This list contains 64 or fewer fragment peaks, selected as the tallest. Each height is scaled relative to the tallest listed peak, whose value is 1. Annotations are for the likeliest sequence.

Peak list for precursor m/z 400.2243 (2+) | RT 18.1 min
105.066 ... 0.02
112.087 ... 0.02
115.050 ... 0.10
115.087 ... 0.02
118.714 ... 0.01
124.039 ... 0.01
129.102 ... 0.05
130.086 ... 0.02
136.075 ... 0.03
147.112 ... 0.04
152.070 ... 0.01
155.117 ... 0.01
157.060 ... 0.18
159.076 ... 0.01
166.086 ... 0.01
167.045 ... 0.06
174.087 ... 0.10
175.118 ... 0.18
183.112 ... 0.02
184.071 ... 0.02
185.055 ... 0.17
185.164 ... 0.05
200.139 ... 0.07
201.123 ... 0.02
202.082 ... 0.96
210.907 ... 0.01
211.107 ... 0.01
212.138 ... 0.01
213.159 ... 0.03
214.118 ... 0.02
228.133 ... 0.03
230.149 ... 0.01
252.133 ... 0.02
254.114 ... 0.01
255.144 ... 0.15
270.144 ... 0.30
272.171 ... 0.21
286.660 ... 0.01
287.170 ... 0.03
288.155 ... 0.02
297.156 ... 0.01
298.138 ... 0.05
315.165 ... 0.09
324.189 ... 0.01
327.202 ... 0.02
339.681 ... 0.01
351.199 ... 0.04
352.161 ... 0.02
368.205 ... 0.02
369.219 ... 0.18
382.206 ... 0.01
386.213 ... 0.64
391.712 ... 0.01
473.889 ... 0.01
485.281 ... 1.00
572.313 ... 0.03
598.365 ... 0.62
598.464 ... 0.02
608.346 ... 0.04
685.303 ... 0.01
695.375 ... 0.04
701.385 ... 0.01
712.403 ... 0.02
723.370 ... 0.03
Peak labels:
112.09 immonium R-NH3
174.09 a2
175.12 y1
184.07 b2-H2O
185.06 b2-NH3
185.16 int IV-CO
200.14 int NI-CO
202.08 b2
213.16 int IV
214.12 int VN
228.13 int NI
255.14 y2-NH3
272.17 y2
287.17 a3
297.16 b3-H2O
298.14 b3-NH3
315.17 b3
327.20 int NIV
368.21 y3-H2O
386.21 y3
391.71 parent-NH3^2
485.28 y4
598.37 y5
695.38 y6-NH3
712.40 y6
Likeliest peptide: SNIVNPR
Confidence: almost certain
Modified residues: none | Elemental formula: C33H58N12O11 | Calculated monoisotopic mass: 798.4348 Da | Error: -0.9 ppm | Bond coverage: 6 of 6 | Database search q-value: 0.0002 | Protein: MI domain-containing protein (AXG93_960s1220, A0A176VG49) | Protein's organism: Marchantia polymorpha | Measured neutral mass: 798.434 Da

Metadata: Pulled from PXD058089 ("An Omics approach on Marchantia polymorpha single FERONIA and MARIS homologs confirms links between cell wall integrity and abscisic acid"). Organism of origin: Marchantia polymorpha. Experimental condition: run type: fraction series; material: thallus with rhizoids; pooled conditions: Tak-1, Tak-2, Mpfer-1, Mpmri-1; extract: strong cation exchange fractionation; fraction: SCX fraction 6. The protease here was trypsin. Precursors were fragmented using HCD; instrument: Q Exactive Plus.